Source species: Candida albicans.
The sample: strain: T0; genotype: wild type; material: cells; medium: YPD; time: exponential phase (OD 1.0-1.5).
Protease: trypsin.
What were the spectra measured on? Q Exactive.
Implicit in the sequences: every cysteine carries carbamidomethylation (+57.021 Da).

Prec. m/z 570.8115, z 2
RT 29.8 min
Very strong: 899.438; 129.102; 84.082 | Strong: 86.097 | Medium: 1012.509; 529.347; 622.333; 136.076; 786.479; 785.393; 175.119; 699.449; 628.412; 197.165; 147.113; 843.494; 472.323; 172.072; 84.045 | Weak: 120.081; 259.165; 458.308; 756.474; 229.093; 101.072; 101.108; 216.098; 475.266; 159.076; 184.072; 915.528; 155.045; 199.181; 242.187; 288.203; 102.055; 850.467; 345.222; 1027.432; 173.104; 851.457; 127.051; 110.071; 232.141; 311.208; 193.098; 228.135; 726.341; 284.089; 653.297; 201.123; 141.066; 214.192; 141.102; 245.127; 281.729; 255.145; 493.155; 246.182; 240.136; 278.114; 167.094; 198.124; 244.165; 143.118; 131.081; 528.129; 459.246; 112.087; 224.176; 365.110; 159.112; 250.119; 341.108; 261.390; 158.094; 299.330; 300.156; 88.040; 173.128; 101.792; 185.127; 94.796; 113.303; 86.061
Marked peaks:
175.119,y1 +R
475.266,y4 +NVS
622.333,y5 +F
785.393,y6 +Y
899.438,y7 +N
1012.509,y8 +I
242.187,b2 +KI
158.094,y1-NH3
245.127,y2-NH3
224.176,b2-H2O
101.108,a1
214.192,a2
84.082,Imm-K-NH3
86.097,Imm-L/I
112.087,Imm-R-NH3
120.081,Imm-F
136.076,Imm-Y
Leading candidate: KINYFNVSR - 0.99
Modifications: none; Theoretical neutral mass: 1139.6087 Da; Backbone bonds with an ion: 6 of 8; From protein: Large ribosomal subunit protein mL46 (CAALFM_C500820WA, Q59X93); Position in protein: 212-220; Precursor neutral mass: 1139.608 Da; Residues whose order the peaks leave open: N6-S8